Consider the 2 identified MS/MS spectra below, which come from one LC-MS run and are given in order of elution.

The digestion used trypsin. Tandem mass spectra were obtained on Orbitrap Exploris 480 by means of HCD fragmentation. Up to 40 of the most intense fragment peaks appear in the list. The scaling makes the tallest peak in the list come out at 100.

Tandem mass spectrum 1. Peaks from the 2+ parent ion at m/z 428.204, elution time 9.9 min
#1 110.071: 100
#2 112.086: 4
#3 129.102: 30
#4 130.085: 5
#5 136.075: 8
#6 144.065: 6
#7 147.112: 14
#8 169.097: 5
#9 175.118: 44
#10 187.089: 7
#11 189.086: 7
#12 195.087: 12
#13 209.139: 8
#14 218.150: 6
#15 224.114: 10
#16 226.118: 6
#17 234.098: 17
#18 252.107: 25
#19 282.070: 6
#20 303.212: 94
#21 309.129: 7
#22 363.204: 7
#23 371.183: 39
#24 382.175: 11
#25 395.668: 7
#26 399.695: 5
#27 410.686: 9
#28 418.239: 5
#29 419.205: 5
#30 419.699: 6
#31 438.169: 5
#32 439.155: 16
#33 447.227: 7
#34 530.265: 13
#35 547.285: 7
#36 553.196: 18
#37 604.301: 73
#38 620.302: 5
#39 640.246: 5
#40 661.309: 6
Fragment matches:
175.118	y1 +R
303.212	y2 +K
418.239	y3 +D
547.285	y4 +E
604.301	y5 +G
371.183	y6^2 +H
399.695	y7^2 +G
252.107	b3 +GGH
309.129	b4 +G
438.169	b5 +E
553.196	b6 +D
234.098	b3-18
224.114	a3
419.205	precursor-18^2
195.087	internal GH
439.155	internal HGED
110.071	immonium H
112.086	immonium R-17
Best hit: GGHGEDKR
Match confidence: 0.99
Specificity: one end was not made by the enzyme

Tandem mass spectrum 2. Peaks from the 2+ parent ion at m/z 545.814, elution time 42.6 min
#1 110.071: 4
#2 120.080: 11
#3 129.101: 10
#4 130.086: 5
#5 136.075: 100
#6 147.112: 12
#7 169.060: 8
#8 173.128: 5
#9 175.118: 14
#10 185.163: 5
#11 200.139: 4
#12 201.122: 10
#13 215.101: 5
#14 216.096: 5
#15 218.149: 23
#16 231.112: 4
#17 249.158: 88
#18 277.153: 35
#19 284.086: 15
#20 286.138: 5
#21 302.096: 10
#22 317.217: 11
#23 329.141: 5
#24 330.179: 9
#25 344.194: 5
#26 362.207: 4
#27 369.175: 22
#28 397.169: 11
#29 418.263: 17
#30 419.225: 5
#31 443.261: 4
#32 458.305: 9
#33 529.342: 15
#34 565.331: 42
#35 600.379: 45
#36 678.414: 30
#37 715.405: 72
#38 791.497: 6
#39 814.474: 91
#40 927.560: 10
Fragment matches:
175.118	y1 +R
458.305	y4 +ALV
529.342	y5 +A
600.379	y6 +A
715.405	y7 +D
814.474	y8 +V
927.560	y9 +L
277.153	b2 +YL
249.158	a2
215.101	internal VD
286.138	internal VDA
329.141	internal DAAA
136.075	immonium Y
Best hit: YLVDAAALVR
Match confidence: 0.99